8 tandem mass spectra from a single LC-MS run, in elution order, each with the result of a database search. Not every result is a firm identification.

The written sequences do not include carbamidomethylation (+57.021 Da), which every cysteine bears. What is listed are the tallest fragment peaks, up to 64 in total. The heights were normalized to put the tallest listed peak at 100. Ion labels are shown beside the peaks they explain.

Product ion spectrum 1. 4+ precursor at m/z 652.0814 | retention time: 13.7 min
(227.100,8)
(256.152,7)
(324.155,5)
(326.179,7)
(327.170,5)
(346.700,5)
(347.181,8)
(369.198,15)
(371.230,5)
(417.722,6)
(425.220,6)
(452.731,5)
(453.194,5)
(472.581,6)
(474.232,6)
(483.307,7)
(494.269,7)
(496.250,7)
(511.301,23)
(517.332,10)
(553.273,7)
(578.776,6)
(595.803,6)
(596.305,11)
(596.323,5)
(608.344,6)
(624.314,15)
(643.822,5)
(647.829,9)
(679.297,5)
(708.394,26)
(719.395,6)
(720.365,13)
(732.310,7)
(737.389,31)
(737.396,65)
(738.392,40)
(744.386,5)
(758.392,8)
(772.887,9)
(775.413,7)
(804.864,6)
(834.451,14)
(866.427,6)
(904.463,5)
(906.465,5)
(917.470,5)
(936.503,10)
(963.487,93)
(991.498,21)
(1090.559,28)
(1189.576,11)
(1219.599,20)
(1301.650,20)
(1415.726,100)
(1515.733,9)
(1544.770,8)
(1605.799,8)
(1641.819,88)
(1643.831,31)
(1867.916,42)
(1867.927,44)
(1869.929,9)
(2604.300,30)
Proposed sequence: no reliable match

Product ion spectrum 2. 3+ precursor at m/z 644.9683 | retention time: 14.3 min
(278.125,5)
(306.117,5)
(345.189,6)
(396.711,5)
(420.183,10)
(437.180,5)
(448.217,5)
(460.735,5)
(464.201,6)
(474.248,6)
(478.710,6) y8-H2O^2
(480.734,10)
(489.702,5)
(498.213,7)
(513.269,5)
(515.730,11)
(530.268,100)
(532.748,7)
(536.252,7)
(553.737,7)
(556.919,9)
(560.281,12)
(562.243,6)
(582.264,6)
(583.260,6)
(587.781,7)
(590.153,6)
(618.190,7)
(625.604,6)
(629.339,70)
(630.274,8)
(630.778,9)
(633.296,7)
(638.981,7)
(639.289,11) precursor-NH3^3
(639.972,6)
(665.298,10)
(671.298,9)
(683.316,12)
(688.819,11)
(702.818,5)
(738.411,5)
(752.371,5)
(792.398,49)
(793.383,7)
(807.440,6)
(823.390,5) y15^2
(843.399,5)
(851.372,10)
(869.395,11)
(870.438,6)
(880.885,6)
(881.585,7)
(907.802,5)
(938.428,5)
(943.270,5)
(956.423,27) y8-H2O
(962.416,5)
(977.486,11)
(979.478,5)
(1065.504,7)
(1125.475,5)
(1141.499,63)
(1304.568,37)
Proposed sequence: EGTSARRSGGGVM[Oxidation]EGFYR, 25%; alternatively GQEQIMADVSAPEQWDK at M+1, 20%

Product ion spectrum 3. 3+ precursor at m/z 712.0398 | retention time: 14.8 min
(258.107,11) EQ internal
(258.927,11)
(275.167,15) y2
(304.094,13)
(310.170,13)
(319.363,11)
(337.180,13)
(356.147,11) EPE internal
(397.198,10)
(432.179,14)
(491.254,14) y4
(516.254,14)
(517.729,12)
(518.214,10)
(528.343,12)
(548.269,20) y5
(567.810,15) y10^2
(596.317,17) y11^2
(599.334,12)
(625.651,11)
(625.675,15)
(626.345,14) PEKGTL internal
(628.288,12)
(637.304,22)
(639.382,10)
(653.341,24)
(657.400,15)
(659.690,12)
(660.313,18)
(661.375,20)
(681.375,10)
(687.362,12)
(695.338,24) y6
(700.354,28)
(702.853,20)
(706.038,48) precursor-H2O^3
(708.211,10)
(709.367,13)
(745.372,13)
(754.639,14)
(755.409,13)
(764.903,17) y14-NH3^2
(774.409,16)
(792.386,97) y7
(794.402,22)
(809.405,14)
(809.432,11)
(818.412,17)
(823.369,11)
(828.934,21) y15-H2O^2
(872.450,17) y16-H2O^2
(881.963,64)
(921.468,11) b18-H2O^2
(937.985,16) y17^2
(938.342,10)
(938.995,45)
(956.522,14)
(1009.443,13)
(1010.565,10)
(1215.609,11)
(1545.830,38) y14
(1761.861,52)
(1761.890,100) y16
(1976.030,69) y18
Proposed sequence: GTTISEPEKGTLKPFGSEQK, 99%

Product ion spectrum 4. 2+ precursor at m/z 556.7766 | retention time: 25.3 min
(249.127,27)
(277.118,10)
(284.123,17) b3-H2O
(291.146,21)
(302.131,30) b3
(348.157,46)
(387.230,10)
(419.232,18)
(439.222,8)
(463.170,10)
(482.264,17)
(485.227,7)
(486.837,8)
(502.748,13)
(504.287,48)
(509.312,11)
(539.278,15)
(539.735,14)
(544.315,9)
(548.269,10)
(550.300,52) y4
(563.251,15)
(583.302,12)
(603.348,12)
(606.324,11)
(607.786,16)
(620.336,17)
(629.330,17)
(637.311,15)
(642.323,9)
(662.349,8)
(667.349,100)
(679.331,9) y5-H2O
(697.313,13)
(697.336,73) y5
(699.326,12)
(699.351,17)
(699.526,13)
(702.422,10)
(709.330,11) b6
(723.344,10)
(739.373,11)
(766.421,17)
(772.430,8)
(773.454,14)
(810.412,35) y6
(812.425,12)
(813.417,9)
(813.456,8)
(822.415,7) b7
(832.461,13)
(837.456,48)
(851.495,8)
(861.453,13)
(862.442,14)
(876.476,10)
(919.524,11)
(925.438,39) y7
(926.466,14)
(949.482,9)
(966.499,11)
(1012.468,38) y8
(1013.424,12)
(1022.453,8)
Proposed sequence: VSDIM[Oxidation]FLDR at M+1, 99%

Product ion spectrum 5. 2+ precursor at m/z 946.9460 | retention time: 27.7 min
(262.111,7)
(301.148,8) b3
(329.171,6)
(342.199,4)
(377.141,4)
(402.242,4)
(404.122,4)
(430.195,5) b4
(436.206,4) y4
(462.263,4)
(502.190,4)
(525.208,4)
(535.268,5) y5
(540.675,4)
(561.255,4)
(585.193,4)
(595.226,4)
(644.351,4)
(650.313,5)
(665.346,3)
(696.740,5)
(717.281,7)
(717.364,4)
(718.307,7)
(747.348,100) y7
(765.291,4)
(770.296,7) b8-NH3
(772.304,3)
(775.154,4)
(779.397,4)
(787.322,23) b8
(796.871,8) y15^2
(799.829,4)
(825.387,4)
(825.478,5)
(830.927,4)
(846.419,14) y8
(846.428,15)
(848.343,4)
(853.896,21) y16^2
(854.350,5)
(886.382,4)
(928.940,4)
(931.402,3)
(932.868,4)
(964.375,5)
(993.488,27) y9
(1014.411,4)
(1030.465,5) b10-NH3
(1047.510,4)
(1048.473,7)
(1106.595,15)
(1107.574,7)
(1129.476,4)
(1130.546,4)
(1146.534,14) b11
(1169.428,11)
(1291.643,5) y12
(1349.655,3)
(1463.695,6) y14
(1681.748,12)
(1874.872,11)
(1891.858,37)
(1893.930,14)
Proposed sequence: SVNEN[Deamidated]GNALFVPDVSSDK, 70%

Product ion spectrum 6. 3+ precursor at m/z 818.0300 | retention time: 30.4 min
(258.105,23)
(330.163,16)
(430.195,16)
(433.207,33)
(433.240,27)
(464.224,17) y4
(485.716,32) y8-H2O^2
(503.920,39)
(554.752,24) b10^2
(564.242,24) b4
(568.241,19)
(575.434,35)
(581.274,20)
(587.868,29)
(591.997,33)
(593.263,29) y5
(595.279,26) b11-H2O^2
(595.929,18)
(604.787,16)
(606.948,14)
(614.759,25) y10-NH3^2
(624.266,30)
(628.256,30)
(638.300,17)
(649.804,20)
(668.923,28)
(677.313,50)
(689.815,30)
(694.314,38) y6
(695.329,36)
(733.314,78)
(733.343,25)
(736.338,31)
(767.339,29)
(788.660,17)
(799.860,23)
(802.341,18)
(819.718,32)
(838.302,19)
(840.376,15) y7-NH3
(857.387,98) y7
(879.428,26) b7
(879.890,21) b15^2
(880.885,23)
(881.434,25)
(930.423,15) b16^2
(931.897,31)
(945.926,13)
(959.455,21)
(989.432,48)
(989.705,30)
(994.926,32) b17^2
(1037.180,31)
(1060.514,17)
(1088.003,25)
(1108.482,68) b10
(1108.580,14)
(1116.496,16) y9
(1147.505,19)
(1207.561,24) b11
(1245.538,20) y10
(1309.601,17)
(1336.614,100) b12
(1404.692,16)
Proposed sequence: EYRDTTLN[Deamidated]GGVEQMYTEMASR, 85%

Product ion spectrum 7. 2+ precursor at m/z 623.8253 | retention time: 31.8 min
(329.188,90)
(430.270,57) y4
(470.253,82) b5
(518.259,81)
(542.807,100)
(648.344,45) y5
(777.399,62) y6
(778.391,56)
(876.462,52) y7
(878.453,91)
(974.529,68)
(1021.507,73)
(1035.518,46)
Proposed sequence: AADLVEW[Dioxidation]AAIR, 40%

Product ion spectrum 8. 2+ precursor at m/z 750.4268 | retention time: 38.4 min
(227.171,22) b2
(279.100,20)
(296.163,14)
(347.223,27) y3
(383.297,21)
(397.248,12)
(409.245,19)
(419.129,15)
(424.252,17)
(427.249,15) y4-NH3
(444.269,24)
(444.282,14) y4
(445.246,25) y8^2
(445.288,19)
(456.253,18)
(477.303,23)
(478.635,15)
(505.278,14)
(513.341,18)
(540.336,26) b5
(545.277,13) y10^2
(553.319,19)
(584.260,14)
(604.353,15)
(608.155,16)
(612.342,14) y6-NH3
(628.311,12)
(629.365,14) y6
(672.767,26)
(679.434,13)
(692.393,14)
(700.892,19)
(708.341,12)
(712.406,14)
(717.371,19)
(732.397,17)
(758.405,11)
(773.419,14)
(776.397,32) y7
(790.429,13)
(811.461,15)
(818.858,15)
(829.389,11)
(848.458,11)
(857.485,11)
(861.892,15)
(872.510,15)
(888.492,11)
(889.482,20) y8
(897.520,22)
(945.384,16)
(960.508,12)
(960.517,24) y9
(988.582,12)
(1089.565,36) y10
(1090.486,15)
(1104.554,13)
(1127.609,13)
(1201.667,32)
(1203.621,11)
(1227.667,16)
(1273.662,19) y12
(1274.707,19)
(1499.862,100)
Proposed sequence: LLALEALM[Oxidation]ANPSIK, 99%
Peptide ends: one end was not made by the enzyme

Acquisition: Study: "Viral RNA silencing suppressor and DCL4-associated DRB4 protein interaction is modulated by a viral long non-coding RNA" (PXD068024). Organism(s): Nicotiana benthamiana. Sample conditions: material: leaf; treatment: TurboID-EYFP-p14 (bait); extract: streptavidin enrichment of biotinylated proteins; dose: 200 µM biotin; time: 40 h post-infiltration plus 6 h biotin; method: timsTOF Pro 2, DDA. The digesting enzyme was trypsin.